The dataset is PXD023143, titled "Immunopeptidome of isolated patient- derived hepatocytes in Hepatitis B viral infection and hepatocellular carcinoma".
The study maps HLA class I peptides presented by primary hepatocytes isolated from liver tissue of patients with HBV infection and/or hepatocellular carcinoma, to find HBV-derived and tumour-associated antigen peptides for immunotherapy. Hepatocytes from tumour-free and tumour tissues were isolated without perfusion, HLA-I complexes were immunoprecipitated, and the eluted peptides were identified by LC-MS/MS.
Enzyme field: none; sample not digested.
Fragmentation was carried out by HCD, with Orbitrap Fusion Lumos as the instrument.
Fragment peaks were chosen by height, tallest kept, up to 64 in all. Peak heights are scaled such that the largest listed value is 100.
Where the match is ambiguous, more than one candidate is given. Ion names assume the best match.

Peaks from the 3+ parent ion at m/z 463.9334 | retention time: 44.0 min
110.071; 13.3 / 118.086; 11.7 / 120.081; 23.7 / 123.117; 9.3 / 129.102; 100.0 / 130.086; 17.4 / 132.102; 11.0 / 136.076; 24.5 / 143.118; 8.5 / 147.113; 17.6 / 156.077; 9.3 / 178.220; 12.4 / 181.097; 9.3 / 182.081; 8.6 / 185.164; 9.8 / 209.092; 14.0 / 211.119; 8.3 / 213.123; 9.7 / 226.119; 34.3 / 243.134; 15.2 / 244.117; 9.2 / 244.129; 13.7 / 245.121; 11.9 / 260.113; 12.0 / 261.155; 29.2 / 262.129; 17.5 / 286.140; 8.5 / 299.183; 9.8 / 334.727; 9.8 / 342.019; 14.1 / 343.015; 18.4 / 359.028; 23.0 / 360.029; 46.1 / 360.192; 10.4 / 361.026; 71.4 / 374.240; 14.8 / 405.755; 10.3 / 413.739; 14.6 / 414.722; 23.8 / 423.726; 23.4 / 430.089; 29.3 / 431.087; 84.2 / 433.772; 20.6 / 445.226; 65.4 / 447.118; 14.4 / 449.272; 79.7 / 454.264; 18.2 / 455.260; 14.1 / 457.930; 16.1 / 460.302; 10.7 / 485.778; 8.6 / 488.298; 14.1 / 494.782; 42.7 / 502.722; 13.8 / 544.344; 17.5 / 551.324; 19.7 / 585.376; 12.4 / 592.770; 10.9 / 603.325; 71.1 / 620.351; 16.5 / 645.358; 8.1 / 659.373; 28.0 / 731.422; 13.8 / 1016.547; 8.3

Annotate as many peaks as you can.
[(120.081, "imm. F"), (129.102, "y1-H2O"), (130.086, "y1-NH3"), (147.113, "y1"), (211.119, "b2-NH3"), (244.129, "y2-NH3"), (261.155, "y2"), (286.140, "internal DGL"), (374.240, "y3"), (414.722, "b7-H2O(2+)"), (423.726, "b7(2+)"), (457.930, "precursor-H2O(3+)"), (460.302, "a4"), (488.298, "b4"), (544.344, "y5"), (603.325, "b5"), (659.373, "y6"), (731.422, "b6"), (1016.547, "b9")]

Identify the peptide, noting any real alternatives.
ARFLDKDGLINK - 99%